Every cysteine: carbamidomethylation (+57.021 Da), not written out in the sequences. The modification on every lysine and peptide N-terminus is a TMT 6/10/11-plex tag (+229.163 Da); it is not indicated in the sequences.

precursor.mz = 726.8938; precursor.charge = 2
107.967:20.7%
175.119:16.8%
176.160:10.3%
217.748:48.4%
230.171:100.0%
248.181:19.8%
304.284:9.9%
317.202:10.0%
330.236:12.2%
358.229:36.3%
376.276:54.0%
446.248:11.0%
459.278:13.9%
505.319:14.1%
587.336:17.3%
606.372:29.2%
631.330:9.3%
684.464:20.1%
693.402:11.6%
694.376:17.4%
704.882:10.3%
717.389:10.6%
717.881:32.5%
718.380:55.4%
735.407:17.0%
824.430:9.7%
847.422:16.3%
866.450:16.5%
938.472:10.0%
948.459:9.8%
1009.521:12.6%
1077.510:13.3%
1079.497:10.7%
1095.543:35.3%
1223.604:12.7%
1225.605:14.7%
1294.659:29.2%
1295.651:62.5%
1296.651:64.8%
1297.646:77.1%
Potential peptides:
1) QTQMETEK | very strong, 99%
Theoretical neutral mass: 1451.7696 Da | Share of listed intensity explained: 48% | Cleavages seen: 7 of 7 | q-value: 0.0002 | Protein match: Presequence protease, mitochondrial (Pitrm1, A0A0G2K6D5) | Protein positions: 513-520 | Species: Rattus norvegicus | Observed mass: 1451.773 Da | Residues whose order the peaks leave open: none
Annotation:
intact tag	230.171
a1	330.236
b1	358.229
y1	376.276
b2	459.278
y2	505.319
b3	587.336
y3	606.372
y4-H2O	717.389
p-H2O++	717.881
b4	718.380
y4	735.407
b5	847.422
y5	866.450
b6	948.459
b7	1077.510
y7	1095.543

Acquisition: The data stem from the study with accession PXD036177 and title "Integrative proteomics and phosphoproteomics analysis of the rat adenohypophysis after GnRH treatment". Species sampled: Rattus norvegicus. The sample: material: adenohypophysis; multiplexed conditions: negative control and GnRH (gonadorelin) treated. Proteins were cut into peptides with trypsin. Precursors were fragmented using HCD; instrument: Q Exactive HF.